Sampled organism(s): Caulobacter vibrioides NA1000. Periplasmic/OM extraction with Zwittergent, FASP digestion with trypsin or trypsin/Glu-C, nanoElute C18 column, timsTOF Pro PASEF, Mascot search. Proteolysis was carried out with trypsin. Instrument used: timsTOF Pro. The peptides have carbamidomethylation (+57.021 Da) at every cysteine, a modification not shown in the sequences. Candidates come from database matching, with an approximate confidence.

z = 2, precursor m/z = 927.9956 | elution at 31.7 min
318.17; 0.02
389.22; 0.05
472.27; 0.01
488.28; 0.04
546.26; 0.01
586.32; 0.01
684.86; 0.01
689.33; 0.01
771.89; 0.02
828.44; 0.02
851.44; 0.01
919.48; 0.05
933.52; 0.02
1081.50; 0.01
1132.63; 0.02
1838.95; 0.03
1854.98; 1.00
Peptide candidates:
#1 TVISANHQANLFAVANGK: probable, 90%
Chemical formula: C81H131N25O25; Theoretical neutral mass: 1853.9748 Da; Precursor error: +1.0 ppm; Bonds covered: 8 of 17; Protein: Phosphonates-binding protein (CCNA_00367, A0A0H3C4D8); Species: Caulobacter vibrioides; Measured neutral mass: 1853.977 Da; Order taken from the database: T1-A5, N10-A13, N16-K18
Labelled peaks:
y3 318.17
y4 389.22
b5 472.27
y5 488.28
b6 586.32
b8 851.44
p-NH3++ 919.48
y9 933.52
y11 1132.63
p 1854.98